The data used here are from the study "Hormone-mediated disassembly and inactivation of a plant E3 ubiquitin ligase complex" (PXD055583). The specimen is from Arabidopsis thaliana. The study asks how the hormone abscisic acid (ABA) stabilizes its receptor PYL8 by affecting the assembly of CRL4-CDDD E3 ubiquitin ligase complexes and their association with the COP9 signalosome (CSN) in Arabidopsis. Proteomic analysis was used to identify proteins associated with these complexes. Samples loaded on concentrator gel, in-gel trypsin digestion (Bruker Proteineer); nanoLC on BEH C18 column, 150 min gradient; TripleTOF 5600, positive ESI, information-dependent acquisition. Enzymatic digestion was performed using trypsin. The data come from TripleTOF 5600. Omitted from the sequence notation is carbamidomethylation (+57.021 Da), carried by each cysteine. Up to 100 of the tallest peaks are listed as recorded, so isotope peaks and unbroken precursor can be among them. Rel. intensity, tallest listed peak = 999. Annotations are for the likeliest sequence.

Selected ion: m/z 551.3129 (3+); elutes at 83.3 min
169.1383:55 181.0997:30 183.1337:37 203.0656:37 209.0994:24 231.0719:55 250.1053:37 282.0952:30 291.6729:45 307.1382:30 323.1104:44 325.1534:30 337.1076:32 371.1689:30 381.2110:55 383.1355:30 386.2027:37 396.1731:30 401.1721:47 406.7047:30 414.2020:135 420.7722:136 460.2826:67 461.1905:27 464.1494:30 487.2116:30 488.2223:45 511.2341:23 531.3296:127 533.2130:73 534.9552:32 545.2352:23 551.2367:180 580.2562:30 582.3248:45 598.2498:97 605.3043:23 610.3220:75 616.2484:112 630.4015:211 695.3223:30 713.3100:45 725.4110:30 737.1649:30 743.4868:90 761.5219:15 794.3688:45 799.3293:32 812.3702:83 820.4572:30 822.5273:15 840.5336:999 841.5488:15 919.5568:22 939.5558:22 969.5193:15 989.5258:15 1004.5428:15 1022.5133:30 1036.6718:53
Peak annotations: 840.53 [y8] | 630.40 [y6] | 420.77 [y8(2+)] | 414.20 [internal-PTSQ] | 531.33 [y5] | 616.25 [b6] | 598.25 [b6-H2O] | 743.49 [y7] | 812.37 [b8] | 610.32 [internal-PTSQPV] | 460.28 [y4] | 1036.67 [y10] | 401.17 [b4] | 713.31 [b7] | 794.37 [b8-H2O] | 203.07 [b2] | 725.41 [y14(2+)] | 1022.51 [b10] | 822.53 [y8-H2O]
Sequences that fit:
* DSPTSQPVPIVALATR (confidence 0.99)
Explained intensity: 62% | Backbone bonds with an ion: 9 of 15 | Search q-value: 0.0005 | Order taken from the database: D1-S2, P3-T4, S5-Q6, L13-R16